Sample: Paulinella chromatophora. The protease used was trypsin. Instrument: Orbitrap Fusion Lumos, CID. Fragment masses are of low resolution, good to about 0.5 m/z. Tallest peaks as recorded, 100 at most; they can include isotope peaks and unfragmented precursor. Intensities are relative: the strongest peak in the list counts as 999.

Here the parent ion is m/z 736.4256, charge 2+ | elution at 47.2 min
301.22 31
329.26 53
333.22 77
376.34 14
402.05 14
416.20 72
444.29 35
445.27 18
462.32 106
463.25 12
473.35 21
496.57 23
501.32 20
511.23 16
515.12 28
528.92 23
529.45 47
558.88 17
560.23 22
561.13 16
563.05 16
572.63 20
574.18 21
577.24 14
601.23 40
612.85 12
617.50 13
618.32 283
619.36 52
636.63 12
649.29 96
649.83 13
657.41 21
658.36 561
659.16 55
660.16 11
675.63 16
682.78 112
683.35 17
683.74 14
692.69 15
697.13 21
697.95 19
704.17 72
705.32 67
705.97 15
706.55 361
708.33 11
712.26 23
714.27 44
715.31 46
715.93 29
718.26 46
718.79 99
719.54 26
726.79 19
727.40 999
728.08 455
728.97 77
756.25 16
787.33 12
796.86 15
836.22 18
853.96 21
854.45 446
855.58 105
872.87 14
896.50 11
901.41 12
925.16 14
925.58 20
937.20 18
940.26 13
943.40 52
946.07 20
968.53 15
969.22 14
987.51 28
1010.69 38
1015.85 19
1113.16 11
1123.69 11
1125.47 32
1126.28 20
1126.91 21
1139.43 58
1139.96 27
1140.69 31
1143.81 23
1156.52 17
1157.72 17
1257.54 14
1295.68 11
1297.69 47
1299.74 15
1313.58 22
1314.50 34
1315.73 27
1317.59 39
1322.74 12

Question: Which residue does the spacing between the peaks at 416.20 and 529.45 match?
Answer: Difference 113.25, in line with leucine or isoleucine (L/I) (residue mass 113.08).

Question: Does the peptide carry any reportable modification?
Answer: Yes: a TMT 6/10/11-plex tag on the N-terminus.

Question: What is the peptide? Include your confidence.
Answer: (+229.16)-VSLPLDRETGR [very strong]

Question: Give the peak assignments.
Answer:
727.40 prec-H2O++
854.45 b6
618.32 y5
462.32 y4
855.58 b6 isotope
649.29 b10++
333.22 y3
416.20 b2
329.26 b1
943.40 y8
619.36 y5 isotope
529.45 b3
1297.69 b10
715.31 y6-H2O
601.23 y5-NH3
1010.69 b7
444.29 y4-H2O
301.22 a1
528.92 y9++
501.32 a3
925.58 y8-H2O
463.25 y4 isotope